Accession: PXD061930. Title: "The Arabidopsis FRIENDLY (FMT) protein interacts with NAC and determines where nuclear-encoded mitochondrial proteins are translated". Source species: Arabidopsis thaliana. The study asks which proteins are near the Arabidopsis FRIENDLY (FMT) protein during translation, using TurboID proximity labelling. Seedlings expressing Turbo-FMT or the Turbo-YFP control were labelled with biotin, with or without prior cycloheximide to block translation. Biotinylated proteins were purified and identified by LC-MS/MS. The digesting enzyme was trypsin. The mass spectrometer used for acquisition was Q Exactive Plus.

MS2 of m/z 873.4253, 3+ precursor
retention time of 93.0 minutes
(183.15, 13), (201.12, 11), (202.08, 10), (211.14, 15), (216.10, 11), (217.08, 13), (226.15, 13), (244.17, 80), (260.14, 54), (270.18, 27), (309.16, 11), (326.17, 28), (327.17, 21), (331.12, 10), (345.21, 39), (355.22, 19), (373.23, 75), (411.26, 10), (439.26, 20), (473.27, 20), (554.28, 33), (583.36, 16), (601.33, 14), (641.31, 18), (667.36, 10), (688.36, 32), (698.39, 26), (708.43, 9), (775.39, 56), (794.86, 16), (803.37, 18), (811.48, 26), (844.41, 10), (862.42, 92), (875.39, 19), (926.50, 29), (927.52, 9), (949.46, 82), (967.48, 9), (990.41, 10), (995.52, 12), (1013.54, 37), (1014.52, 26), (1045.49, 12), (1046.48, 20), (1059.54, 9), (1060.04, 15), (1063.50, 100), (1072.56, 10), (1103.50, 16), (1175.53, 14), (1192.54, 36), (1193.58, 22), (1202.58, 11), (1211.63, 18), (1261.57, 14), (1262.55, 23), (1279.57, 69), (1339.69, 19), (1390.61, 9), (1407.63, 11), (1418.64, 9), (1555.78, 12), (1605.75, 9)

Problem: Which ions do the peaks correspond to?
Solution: y2 at 244.17, y3 at 345.21, y4 at 473.27, y5 at 601.33, y6 at 688.36, y7 at 775.39, y8 at 862.42, y9 at 949.46, y10 at 1063.50, y11 at 1192.54, y12 at 1279.57, y13 at 1407.63, y15 at 1605.75, y15++ at 803.37, b2 at 260.14, b3 at 373.23, b5 at 583.36, b6 at 698.39, b7 at 811.48, b8 at 926.50, b9 at 1013.54, b11 at 1211.63, b12 at 1339.69, b14 at 1555.78, y2-H2O at 226.15, y8-H2O at 844.41, y10-H2O at 1045.49, y10-NH3 at 1046.48, y11-NH3 at 1175.53, y12-H2O at 1261.57, y12-NH3 at 1262.55, y13-NH3 at 1390.61, y15-NH3++ at 794.86, b3-H2O at 355.22, b9-H2O at 995.52, internal-LP-CO at 183.15, internal-NS at 202.08, internal-LP at 211.14, internal-QS at 216.10, internal-SE at 217.08, internal-PTQ-H2O at 309.16, internal-PLD at 326.17, internal-PTQ at 327.17, internal-SEN at 331.12, internal-LPLD at 439.26, internal-PLDID at 554.28, internal-PLDIDS at 641.31

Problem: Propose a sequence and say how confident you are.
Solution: MKLPLDIDSPTQSENSSSSQQTPK (confidence 99%)